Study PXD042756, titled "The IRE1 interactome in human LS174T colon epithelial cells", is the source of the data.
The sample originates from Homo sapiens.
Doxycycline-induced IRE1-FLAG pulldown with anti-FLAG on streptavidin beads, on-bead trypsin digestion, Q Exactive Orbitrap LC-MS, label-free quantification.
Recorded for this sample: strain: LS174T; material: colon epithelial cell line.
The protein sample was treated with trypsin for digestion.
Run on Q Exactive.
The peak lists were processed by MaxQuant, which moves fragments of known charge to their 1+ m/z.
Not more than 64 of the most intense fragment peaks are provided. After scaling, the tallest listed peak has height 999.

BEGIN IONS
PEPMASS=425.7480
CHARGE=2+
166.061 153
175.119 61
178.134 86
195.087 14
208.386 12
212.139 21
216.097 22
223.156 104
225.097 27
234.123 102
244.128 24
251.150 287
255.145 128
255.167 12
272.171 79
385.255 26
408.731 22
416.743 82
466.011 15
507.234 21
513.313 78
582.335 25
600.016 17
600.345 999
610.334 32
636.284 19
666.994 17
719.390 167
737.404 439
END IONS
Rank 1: LHSQIPR
P(correct): 0.99
Other candidates: none found
Modifications: none; Molecular formula: C37H63N13O10; Precursor mass error: -0.7 ppm; Bonds covered: 6 of 6; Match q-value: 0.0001; Species: Homo sapiens; Measured neutral mass: 849.481 Da; Cleavage: one end was not made by the enzyme; Order taken from the database: none
Peak annotations: 175.12 y1; 272.17 y2; 385.26 y3; 513.31 y4; 600.35 y5; 737.40 y6; 251.15 b2; 255.15 y2-NH3; 582.34 y5-H2O; 719.39 y6-H2O; 223.16 a2; 416.74 parent-H2O 2+; 216.10 internal SQ; 225.10 internal HS